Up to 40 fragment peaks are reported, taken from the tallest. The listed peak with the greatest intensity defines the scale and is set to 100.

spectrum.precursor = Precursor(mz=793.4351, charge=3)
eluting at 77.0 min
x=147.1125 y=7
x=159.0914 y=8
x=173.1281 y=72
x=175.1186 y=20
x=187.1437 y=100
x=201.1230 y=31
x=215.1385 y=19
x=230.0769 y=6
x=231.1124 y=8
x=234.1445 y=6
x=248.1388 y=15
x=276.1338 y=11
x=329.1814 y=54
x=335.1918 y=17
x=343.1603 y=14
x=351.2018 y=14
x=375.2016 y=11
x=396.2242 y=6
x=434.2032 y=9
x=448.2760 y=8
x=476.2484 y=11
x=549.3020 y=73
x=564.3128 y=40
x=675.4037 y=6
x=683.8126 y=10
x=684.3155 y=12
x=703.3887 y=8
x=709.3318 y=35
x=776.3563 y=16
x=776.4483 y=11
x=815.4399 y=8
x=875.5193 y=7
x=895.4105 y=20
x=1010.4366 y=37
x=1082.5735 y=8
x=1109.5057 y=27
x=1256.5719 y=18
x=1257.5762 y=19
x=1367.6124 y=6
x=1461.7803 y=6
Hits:
1. TLGGPAIVHALNETEVTNIITSK - 90%
Modified residues: none
Molecular formula: C104H176N28O35
Mass error: -0.8 ppm
Explained intensity: 35%
Bond coverage: 10 of 22
From protein: Fatty acid CoA ligase Acsl3 (ACSL3, O95573)
Peak identities: 147.1125 y_1, 187.1437 a_2, 215.1385 b_2, 234.1445 y_2, 329.1814 b_4, 335.1918 y_3, 448.2760 y_4, 564.3128 b_12-NH3^2, 675.4037 y_6, 776.4483 y_7, 875.5193 y_8, 1082.5735 y_21^2, 1461.7803 y_13

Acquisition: The sample analysed here came from Homo sapiens. Sample conditions: clinical group: histologically normal; time: adult; material: B cells; extract: basic reversed-phase peptide fractionation; method: basic reversed-phase fractionation, LTQ Orbitrap Elite; fraction: 21. Peptide fragmentation: HCD.